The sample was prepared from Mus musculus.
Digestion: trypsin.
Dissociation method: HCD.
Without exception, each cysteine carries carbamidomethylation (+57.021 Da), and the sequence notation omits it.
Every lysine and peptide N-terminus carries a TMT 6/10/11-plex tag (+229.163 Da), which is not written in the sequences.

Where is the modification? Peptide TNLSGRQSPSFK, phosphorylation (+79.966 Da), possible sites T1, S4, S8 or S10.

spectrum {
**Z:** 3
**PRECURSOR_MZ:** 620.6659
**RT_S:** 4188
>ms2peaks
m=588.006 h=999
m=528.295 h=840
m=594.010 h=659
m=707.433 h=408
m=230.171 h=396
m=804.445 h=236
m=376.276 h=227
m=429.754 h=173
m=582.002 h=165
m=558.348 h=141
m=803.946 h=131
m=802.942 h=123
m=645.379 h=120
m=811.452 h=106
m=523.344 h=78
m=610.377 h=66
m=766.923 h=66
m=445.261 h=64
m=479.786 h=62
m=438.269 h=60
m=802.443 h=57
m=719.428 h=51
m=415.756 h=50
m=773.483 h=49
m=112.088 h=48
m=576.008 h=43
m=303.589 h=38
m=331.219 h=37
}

The signal assigned to y3 at 610.377 and y4 at 707.433 is compatible with S8 and not with S10. What is seen for b6 2+ at 429.754 and b4 at 645.379 fits S8 and does not fit S4. The signal assigned to b6 2+ at 429.754, b3 at 558.348 and b4 at 645.379 is compatible with S8 and not with T1. S8 bears the modification, and the peptide is TNLSGRQS[+79.9663]PSFK.

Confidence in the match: 99%
Peak annotations: 112.088: imm R-NH3; 230.171: cleaved tag; 331.219: b1; 376.276: y1; 429.754: b6 2+; 445.261: b2; 523.344: y2; 528.295: b8-H3PO4 2+; 558.348: b3; 588.006: precursor-H3PO4 3+; 610.377: y3; 645.379: b4; 707.433: y4